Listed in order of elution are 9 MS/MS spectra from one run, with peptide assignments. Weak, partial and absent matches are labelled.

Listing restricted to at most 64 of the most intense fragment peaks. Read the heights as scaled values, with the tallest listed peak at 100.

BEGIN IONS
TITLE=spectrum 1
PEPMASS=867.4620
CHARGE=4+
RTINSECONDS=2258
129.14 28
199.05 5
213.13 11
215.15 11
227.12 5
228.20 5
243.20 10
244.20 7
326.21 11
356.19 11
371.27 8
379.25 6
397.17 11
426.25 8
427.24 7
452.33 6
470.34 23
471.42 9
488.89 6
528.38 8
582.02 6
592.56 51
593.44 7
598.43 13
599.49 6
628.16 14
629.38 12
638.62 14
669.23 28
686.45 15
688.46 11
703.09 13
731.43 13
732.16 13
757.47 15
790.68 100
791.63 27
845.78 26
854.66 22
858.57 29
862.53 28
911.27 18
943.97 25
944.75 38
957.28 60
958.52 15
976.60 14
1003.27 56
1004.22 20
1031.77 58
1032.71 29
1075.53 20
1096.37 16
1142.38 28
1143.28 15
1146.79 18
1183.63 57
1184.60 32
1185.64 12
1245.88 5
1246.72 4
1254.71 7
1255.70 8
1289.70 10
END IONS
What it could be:
1) IEKVKPPPSPTTEGPSLQPDLAPEEAAGTQRPK isolated at M+1 - 0.90
What each peak is: 790.68 is y15²⁺; 957.28 is y9 or y28³⁺; 1031.77 is y20²⁺; 1183.63 is y11; 1003.27 is y19²⁺; 592.56 is y11²⁺; 1184.60 is y11+i; 129.14 is y1-H2O; 1142.38 is b22²⁺; 669.23 is y19³⁺ or y6-NH3; 943.97 is b18²⁺; 470.34 is b4; 854.66 is y16²⁺; 1075.53 is y31³⁺; 1146.79 is y22²⁺; 911.27 is y17²⁺; 1096.37 is y21²⁺; 686.45 is y6; 757.47 is y7; 976.60 is b9; 638.62 is b12²⁺; 628.16 is y12²⁺; 703.09 is b13²⁺; 598.43 is b5; 731.43 is b14²⁺ or y21³⁺; 215.15 is a2; 243.20 is b2; 471.42 is b4+i; 371.27 is b3; 528.38 is y4; 1254.71 is y12; 452.33 is b4-H2O; 488.89 is b9²⁺; 379.25 is y7²⁺; 599.49 is b5+i; 227.12 is y2-NH3; 1245.88 is y24²⁺

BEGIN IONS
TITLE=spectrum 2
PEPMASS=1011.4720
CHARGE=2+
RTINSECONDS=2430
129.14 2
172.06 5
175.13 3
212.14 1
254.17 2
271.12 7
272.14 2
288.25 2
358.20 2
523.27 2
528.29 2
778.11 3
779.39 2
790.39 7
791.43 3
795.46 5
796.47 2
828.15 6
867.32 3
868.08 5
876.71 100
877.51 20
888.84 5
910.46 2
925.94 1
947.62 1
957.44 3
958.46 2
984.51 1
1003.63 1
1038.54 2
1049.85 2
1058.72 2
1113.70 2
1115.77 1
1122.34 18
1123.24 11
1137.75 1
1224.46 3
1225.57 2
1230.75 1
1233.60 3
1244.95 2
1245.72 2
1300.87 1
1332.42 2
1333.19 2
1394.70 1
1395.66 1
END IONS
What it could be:
1) NGVPPYGLGEQN[+0.9840]GTNGYQR - 0.65
2) NGVPPYGLGEQNGTN[+0.9840]GYQR - 0.25
What each peak is, assuming the first: 876.71 is y16²⁺; 271.12 is b3; 828.15 is y15²⁺; 795.46 is y7; 172.06 is b2; 175.13 is y1; 1224.46 is y11; 867.32 is y16-H2O²⁺; 1225.57 is y11+i; 1038.54 is y9; 796.47 is y7+i; 523.27 is y4; 984.51 is b10

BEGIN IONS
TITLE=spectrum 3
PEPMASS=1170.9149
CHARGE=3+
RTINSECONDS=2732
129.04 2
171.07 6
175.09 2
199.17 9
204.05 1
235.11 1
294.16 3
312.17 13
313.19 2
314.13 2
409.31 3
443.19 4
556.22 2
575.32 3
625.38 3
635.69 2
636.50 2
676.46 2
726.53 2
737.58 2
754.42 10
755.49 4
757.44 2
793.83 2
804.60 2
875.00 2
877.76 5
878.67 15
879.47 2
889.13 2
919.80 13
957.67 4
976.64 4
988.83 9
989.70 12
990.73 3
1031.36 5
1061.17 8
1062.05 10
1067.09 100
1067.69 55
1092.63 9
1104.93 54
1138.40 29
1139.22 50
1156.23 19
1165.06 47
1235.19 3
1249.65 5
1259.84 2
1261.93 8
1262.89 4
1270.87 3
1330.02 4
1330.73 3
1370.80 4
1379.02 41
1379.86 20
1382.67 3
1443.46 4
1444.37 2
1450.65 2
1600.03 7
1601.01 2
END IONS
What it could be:
1) TPLPSEEPHQASLSSTLQRPSSLSSQQSWSTR isolated at M+1 - 0.85
What each peak is: 1067.09 is y29³⁺; 1104.93 is y30³⁺; 1165.06 is precursor-H2O³⁺; 1379.02 is y25²⁺; 312.17 is b3; 919.80 is y25³⁺; 754.42 is b7; 1062.05 is y19²⁺; 199.17 is b2; 1061.17 is y29-H2O³⁺; 1261.93 is y23²⁺; 1600.03 is y29²⁺; 171.07 is a2; 1249.65 is y11-NH3; 1443.46 is y26²⁺; 1370.80 is b13-NH3; 755.49 is b7+i; 409.31 is b4; 294.16 is b3-H2O; 625.38 is b6; 175.09 is y1; 1450.65 is y13

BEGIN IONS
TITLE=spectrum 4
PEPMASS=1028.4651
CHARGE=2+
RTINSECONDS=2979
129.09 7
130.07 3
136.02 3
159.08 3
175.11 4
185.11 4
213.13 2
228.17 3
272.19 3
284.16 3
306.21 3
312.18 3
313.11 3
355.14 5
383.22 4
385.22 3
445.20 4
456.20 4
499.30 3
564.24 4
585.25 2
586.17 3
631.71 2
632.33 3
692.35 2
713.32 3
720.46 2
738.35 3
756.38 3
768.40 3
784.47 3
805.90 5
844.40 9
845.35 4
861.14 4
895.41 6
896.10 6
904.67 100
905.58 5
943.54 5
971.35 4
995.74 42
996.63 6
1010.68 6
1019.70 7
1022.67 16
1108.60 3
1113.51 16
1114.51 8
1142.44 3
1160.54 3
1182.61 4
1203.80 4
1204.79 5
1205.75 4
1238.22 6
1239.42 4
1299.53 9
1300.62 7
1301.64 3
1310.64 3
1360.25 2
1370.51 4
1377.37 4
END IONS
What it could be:
1) GGGDSAPTLWGPDPDQNGASR isolated at M+1 - 0.65
What each peak is: 1113.51 is y11; 1299.53 is y12; 844.40 is y8; 1114.51 is y11+i; 1300.62 is y12+i; 805.90 is y15²⁺; 845.35 is y8+i; 175.11 is y1; 445.20 is b6; 632.33 is y6; 159.08 is imm W; 738.35 is b9-H2O; 756.38 is b9

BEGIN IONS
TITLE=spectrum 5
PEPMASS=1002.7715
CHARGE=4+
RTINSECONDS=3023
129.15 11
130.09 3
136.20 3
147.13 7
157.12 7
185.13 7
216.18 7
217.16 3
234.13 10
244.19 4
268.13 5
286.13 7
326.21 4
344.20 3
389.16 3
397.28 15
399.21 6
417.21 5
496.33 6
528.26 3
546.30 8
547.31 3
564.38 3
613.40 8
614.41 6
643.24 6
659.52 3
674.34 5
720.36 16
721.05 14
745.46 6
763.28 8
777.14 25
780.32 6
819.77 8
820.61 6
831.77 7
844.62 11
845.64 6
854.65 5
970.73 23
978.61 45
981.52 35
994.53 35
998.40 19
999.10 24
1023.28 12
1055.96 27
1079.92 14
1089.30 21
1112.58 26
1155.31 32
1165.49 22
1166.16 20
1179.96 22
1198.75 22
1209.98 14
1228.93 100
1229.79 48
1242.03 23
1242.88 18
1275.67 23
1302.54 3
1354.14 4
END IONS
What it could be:
1) SPTMEQAVQTASAHLPAPAPVGRRS[+79.9663]PVPARPLPPTSQK - 0.25
2) SPTMEQAVQTASAHLPAPAPVGRRSPVPARPLPPTS[+79.9663]QK - 0.25
3) SPTMEQAVQTASAHLPAPAPVGRRSPVPARPLPPT[+79.9663]SQK - 0.05
What each peak is, assuming the first: 1228.93 is y23²⁺; 978.61 is precursor-H3PO4⁴⁺; 1155.31 is y33³⁺; 1055.96 is y30³⁺ or y31-H3PO4³⁺; 777.14 is b15²⁺; 1242.03 is y35³⁺; 1275.67 is y36³⁺; 1179.96 is y23-H3PO4²⁺ or y22²⁺; 998.40 is precursor-H2O⁴⁺; 720.36 is b14²⁺; 129.15 is y1-H2O; 844.62 is b8; 546.30 is b5; 819.77 is y23³⁺; 157.12 is a2; 185.13 is b2; 286.13 is b3; 147.13 is y1; 745.46 is b7; 399.21 is b4-H2O; 845.64 is b8+i; 674.34 is b6; 268.13 is b3-H2O; 417.21 is b4; 344.20 is y3-H2O; 1302.54 is b13; 547.31 is b5+i; 389.16 is a4; 528.26 is b5-H2O

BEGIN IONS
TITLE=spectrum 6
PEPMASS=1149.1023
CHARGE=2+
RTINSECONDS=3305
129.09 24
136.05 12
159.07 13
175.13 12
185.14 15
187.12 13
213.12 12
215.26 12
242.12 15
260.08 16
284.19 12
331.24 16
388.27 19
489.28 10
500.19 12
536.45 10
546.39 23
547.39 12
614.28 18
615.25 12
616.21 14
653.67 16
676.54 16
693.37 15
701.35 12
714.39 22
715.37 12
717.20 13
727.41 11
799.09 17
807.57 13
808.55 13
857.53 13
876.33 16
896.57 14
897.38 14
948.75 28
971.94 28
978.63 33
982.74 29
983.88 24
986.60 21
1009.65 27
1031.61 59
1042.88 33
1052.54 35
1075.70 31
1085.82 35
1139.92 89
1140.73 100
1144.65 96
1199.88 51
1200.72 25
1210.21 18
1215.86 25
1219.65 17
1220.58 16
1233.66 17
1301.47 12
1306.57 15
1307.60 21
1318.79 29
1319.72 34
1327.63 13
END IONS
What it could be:
1) IVAAETDRLSYVGNNFGTGALK isolated at M+1 - 0.99
What each peak is: 1139.92 is precursor-H2O²⁺; 1042.88 is y20²⁺; 978.63 is y10; 1075.70 is b21²⁺; 1318.79 is b12; 129.09 is y1-H2O; 546.39 is y6; 388.27 is y4; 799.09 is y15²⁺; 1219.65 is b11; 331.24 is y3; 260.08 is y2; 1220.58 is b11+i; 693.37 is y7; 185.14 is a2; 1327.63 is y13; 807.57 is y8; 136.05 is imm Y; 284.19 is b3; 213.12 is b2; 489.28 is y5

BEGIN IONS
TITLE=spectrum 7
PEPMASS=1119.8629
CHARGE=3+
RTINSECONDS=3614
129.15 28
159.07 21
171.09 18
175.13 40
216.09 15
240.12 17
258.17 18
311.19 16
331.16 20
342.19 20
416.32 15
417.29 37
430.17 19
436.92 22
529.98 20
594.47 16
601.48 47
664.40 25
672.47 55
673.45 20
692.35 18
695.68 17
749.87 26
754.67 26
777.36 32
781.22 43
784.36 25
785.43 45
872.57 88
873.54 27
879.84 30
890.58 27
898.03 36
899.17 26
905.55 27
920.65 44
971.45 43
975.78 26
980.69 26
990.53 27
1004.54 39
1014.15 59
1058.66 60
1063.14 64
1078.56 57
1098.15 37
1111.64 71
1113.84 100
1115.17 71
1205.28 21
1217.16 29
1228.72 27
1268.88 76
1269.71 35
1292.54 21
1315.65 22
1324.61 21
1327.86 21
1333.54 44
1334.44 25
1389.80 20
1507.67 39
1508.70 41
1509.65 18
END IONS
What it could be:
1) GLSASYLEPDRYDEEEEGEESVSLAAIKNR isolated at M+1 - 0.85
What each peak is: 1113.84 is precursor-H2O³⁺; 872.57 is y8; 1268.88 is y22²⁺; 1063.14 is y28³⁺; 1058.66 is y10; 672.47 is y6; 601.48 is y5; 785.43 is y7; 1333.54 is y23²⁺; 971.45 is y9; 175.13 is y1; 417.29 is y3; 873.54 is y8+i; 664.40 is a7; 436.92 is y8²⁺; 1389.80 is y24²⁺; 529.98 is y10²⁺; 673.45 is y6+i; 171.09 is b2; 258.17 is b3; 692.35 is b7; 240.12 is b3-H2O; 594.47 is y11²⁺; 311.19 is b4-H2O; 416.32 is b5

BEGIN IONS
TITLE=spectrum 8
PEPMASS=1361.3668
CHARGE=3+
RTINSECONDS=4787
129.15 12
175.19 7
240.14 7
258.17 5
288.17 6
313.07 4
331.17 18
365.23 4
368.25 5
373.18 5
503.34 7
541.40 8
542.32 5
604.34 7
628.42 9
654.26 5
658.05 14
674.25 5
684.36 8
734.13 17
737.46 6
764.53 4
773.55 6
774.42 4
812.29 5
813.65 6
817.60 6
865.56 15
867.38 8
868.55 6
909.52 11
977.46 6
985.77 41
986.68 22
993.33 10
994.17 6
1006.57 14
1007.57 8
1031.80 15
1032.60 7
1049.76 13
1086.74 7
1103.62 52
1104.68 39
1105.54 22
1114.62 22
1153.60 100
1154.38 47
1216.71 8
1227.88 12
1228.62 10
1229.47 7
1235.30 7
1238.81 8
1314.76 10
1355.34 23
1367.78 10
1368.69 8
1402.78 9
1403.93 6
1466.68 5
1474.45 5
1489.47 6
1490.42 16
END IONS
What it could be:
1) RQAFTPSSTMMEVFLQEKPPAVATSTAAPPPPSSPLPSK isolated at M+1 - 0.85
2) RQAFTPSSTMMEVFLQ[+0.9840]EKPPAVATSTAAPPPPSSPLPSK - 0.05
What each peak is, assuming the first: 1153.60 is b20²⁺; 1103.62 is y11; 985.77 is y21²⁺; 1104.68 is y11+i; 1355.34 is precursor-H2O³⁺; 331.17 is y3; 734.13 is b13²⁺; 1006.57 is y10; 1049.76 is y22²⁺; 129.15 is a1 or y1-H2O; 909.52 is y9; 1228.62 is y13-NH3; 628.42 is y6; 1007.57 is y10+i; 684.36 is b6-NH3 or b12²⁺; 1238.81 is b22²⁺; 541.40 is y5; 1229.47 is y13-NH3+i; 604.34 is b5; 503.34 is b4; 1466.68 is b13

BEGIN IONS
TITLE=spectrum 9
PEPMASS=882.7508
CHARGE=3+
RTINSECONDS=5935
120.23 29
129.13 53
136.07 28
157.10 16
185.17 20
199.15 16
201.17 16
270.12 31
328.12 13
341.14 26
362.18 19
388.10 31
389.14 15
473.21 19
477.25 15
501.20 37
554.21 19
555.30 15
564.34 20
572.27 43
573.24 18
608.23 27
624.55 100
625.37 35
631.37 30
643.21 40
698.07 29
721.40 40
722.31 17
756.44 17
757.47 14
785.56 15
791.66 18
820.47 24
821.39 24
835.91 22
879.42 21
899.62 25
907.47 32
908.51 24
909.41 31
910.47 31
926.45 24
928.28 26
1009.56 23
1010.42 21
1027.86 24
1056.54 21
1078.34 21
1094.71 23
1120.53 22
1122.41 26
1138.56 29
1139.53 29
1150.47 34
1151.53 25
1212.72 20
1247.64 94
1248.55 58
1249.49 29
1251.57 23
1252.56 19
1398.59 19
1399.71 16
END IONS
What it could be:
1) MKTTMDLMEGLFPGDASVLMDSGAK isolated at M+1 - 0.90
What each peak is: 624.55 is y13²⁺; 1247.64 is y13; 1248.55 is y13+i; 129.13 is y1-H2O; 721.40 is y7; 1150.47 is y12; 907.47 is y9; 1138.56 is b10; 120.23 is imm F; 698.07 is y14²⁺; 608.23 is y6; 1151.53 is y12+i; 821.39 is b7; 820.47 is y8; 1251.57 is b11; 1120.53 is b10-H2O; 1252.56 is b11+i; 1398.59 is b12; 362.18 is y4; 722.31 is y7+i; 201.17 is y2-NH3; 1399.71 is b12+i; 477.25 is y5

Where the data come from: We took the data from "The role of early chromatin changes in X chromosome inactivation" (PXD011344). Biological source: Mus musculus. Sample conditions: strain: TX1072 female embryonic stem cell line or derived clone; material: embryonic stem cell nuclear extract; extract: anti-FLAG immunoprecipitation, on-bead digest. The enzyme used for digestion was trypsin. Spectra were recorded on Orbitrap Fusion using HCD fragmentation. Low-resolution MS/MS; allow 0.5 m/z on fragment masses.